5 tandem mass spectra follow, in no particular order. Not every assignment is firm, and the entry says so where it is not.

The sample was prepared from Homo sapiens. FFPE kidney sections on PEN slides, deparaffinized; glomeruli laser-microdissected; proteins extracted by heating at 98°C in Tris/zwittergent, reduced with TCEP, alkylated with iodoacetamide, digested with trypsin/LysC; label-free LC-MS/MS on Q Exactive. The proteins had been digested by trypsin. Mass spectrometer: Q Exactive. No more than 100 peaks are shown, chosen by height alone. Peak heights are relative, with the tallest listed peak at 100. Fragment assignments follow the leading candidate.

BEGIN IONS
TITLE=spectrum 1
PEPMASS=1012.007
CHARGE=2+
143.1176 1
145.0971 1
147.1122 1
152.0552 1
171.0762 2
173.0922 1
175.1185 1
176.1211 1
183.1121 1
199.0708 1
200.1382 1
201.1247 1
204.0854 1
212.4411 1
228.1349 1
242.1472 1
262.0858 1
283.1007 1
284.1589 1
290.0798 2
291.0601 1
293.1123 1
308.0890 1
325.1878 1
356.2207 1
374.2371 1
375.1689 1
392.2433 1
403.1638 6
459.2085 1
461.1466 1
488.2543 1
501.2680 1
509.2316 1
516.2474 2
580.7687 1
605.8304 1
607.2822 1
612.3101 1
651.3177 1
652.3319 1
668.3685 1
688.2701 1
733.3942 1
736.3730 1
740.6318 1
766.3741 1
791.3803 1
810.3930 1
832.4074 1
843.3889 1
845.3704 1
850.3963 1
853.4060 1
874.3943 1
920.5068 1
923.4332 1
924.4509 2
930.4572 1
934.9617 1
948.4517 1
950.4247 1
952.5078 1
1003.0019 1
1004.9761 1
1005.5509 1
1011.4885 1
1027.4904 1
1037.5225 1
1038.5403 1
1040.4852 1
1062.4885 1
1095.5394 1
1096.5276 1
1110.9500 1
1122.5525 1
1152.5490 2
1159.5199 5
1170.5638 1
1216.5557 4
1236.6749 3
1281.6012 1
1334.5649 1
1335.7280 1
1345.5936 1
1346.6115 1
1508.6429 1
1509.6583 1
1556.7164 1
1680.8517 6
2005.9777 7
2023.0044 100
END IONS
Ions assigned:
175.1185	y1 +R
853.4060	y8
924.4509	y9 +A
1236.6749	y12 +GK(+14.02)I
1335.7280	y13 +V
668.3685	y13(2+)
1680.8517	y16 +SEE
228.1349	b2 +NI
688.2701	b6
200.1382	a2
1003.0019	precursor-H2O(2+)
2023.0044	precursor
176.1211	y1 M+1
Sequence: NIDSEEVGK(+14.02)IASNSATAFR
Reliability: doubtful
Could also be: nothing close

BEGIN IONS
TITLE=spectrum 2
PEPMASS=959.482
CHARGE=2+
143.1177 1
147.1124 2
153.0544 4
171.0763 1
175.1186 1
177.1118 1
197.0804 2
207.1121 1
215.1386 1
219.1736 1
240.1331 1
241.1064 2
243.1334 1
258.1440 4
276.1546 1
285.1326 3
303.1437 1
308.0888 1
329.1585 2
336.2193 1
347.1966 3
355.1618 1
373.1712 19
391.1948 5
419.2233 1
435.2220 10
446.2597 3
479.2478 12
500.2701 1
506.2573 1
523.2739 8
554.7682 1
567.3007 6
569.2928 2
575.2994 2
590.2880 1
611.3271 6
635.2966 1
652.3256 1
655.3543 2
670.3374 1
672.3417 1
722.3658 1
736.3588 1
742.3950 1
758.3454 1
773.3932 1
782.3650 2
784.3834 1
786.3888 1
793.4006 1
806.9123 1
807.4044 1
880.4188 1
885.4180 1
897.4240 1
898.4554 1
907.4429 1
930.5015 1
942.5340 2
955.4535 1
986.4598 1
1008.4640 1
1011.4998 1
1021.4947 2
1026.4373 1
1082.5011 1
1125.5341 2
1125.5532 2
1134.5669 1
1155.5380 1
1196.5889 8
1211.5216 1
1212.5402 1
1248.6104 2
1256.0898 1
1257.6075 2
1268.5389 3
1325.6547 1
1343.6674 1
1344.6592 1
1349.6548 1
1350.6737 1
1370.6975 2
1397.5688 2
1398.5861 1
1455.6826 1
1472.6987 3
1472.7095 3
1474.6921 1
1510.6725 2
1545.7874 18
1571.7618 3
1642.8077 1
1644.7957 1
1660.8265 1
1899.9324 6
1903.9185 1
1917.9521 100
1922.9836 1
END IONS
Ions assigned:
147.1124	y1 +K
276.1546	y2 +E
347.1966	y3 +A
446.2597	y4 +V
575.2994	y5 +E
722.3658	y6 +F
793.4006	y7 +A
907.4429	y8 +N
1021.4947	y9 +N
1134.5669	y10 +L
1248.6104	y11 +N
1349.6548	y12 +T
1545.7874	y14 +PV
773.3932	y14(2+)
1660.8265	y15 +D
258.1440	b2 +K(+14.02)D
373.1712	b3 +D
569.2928	b5 +PV
670.3374	b6 +T
784.3834	b7 +N
1011.4998	b9 +LN
506.2573	b9(2+)
1125.5532	b10 +N
1196.5889	b11 +A
1343.6674	b12 +F
672.3417	b12(2+)
1472.6987	b13 +E
1571.7618	b14 +V
786.3888	b14(2+)
1642.8077	b15 +A
240.1331	b2-H2O
355.1618	b3-H2O
652.3256	b6-H2O
554.7682	b10-NH3(2+)
590.2880	b11-NH3(2+)
1325.6547	b12-H2O
1455.6826	b13-NH3
1917.9521	precursor
1344.6592	b12 M+1
Sequence: K(+14.02)DDPVTNLNNAFEVAEK
Reliability: tentative
Could also be: KD(+14.02)DPVTNLNNAFEVAEK (doubtful); KDD(+14.02)PVTNLNNAFEVAEK (doubtful)
Protein match: Alpha-actinin-4 (ACTN4, O43707)

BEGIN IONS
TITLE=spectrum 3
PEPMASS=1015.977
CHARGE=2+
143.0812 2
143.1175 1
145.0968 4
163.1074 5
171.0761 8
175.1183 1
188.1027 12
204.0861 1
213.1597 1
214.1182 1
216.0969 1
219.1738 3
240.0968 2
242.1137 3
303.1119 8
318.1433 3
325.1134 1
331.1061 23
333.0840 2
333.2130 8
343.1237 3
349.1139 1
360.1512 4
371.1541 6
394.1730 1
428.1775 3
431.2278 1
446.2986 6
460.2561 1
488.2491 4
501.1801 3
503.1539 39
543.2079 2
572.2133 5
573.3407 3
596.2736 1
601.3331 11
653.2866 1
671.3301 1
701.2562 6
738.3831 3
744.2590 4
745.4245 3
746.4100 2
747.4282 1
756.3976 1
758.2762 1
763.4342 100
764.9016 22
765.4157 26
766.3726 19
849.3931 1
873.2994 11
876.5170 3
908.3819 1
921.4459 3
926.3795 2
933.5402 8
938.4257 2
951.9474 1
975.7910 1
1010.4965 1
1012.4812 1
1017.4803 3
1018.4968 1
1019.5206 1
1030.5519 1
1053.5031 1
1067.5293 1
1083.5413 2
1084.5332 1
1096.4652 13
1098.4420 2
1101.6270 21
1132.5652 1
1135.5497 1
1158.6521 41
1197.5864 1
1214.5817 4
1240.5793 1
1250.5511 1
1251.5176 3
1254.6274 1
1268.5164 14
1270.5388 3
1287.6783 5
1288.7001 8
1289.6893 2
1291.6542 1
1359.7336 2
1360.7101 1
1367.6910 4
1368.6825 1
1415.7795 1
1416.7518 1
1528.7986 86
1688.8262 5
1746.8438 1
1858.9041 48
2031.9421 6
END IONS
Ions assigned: no assignments
Sequence: not identified

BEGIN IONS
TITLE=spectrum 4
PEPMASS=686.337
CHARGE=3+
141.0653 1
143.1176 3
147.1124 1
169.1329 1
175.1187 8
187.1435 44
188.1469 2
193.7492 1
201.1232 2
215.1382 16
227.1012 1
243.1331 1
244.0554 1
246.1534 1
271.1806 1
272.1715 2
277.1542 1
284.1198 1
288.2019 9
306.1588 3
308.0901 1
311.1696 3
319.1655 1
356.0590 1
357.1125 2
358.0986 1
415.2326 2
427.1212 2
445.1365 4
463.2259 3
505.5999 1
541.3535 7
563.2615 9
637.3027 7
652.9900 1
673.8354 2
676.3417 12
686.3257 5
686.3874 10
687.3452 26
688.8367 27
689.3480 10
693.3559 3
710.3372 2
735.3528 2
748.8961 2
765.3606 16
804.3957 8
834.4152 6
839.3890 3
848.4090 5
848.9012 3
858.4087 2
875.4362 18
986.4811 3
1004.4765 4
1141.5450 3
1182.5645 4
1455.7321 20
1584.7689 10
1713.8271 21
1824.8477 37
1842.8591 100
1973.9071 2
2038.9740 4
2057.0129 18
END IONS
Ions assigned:
175.1187	y1 +R
306.1588	y2 +M
563.2615	y4 +QE
676.3417	y5 +I
804.3957	y6 +Q
875.4362	y7 +A
1004.4765	y8 +E
1141.5450	y9 +H
1455.7321	y12 +AK(+14.02)T
1584.7689	y13 +E
1713.8271	y14 +E
1842.8591	y15 +E
215.1382	b2 +TL
1182.5645	b10
858.4087	y7-NH3
986.4811	y8-H2O
848.4090	y14-H2O(2+)
1824.8477	y15-H2O
187.1435	a2
243.1331	int LE
188.1469	a2 M+1
Sequence: TLEEEAK(+14.02)THEAQIQEMR
Reliability: leaning
Could also be: TLEEE(+14.02)AKTHEAQIQEMR (doubtful)
Protein match: Myosin-9 (MYH9, P35579)

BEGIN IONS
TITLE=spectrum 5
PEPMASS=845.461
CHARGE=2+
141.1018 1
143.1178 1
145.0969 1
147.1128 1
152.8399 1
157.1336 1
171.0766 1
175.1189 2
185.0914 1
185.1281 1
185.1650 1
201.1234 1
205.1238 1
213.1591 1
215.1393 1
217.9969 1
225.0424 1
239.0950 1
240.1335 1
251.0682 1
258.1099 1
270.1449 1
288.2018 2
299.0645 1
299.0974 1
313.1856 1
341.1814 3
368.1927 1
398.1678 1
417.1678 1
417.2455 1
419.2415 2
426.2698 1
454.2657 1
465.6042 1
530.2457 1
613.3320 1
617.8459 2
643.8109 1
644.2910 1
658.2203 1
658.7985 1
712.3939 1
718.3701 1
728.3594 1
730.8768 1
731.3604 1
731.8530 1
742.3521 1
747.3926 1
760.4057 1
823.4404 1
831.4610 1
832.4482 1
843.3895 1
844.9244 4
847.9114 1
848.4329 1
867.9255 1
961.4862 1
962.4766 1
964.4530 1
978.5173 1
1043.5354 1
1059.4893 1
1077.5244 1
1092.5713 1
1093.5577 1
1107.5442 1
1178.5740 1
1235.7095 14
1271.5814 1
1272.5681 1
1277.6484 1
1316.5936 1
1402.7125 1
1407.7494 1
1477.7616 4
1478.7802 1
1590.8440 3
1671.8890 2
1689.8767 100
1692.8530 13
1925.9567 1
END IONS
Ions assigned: no assignments
Sequence: no peptide assigned